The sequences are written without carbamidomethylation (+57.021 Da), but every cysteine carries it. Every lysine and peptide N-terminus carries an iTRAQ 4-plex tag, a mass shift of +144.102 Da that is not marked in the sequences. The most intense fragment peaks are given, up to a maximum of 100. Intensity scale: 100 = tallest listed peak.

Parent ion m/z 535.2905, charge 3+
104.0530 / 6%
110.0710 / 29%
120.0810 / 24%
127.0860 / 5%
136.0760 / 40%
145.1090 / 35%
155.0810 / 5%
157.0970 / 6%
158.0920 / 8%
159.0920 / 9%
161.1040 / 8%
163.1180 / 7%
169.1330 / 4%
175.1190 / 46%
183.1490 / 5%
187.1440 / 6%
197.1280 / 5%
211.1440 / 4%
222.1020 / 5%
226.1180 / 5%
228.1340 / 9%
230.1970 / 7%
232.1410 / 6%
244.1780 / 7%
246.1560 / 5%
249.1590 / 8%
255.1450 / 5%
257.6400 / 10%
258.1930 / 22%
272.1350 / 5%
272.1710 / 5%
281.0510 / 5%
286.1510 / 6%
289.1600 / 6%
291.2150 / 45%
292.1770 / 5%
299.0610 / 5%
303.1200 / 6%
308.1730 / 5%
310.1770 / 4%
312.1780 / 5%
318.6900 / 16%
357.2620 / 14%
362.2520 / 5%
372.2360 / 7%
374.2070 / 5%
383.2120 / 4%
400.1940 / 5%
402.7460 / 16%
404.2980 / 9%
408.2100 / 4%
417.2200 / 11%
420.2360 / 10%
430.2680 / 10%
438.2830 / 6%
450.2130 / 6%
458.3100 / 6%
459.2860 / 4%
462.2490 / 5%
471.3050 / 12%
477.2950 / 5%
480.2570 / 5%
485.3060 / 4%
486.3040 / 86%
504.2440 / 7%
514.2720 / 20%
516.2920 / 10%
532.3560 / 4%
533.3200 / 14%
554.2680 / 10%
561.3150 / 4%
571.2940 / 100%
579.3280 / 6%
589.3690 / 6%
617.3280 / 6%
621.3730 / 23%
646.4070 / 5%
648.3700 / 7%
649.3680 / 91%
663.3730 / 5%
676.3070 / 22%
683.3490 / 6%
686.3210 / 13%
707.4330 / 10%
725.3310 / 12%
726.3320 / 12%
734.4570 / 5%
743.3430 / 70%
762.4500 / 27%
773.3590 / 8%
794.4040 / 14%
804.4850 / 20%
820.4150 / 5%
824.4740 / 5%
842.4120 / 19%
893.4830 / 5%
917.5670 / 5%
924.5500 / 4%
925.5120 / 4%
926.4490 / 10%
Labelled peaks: 127.0860 = int GP-CO, 136.0760 = immonium Y, 145.1090 = cleaved tag, 155.0810 = int GP, 157.0970 = int VG, 158.0920 = y(1)-NH3, 175.1190 = y(1), 226.1180 = int PQ, 230.1970 = a(1), 257.6400 = y(4)^2+, 258.1930 = b(1), 272.1350 = y(2)-NH3, 286.1510 = y(5)^2+, 289.1600 = y(2), 357.2620 = b(2), 400.1940 = y(3)-NH3, 417.2200 = y(3), 458.3100 = a(3), 486.3040 = b(3), 514.2720 = y(4), 554.2680 = y(5)-NH3, 571.2940 = y(5), 621.3730 = a(4), 649.3680 = b(4), 686.3210 = y(6), 725.3310 = y(7)-H2O, 734.4570 = a(5), 743.3430 = y(7), 762.4500 = b(5), 842.4120 = y(8)
ID: IVEYLVGDGPQNR, confident
PTMs: only the fixed ones | Chemical formula: C68[13C]3H114N19[15N]O22 | Theoretical neutral mass: 1602.8488 Da | Backbone bonds with an ion: 12 of 12 | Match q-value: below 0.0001 | From protein: Endoplasmic reticulum junction formation protein lunapark (Lnpk, Q7TQ95) | Protein's organism: Mus musculus | Neutral mass: 1602.850 Da

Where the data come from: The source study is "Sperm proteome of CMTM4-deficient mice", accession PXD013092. The sample under study is from Mus musculus. Sample conditions: material: sperm; itraq mix: Cmtm4 knockout and wild type. Digestion enzyme: trypsin. Measurements were performed with Q Exactive as the instrument.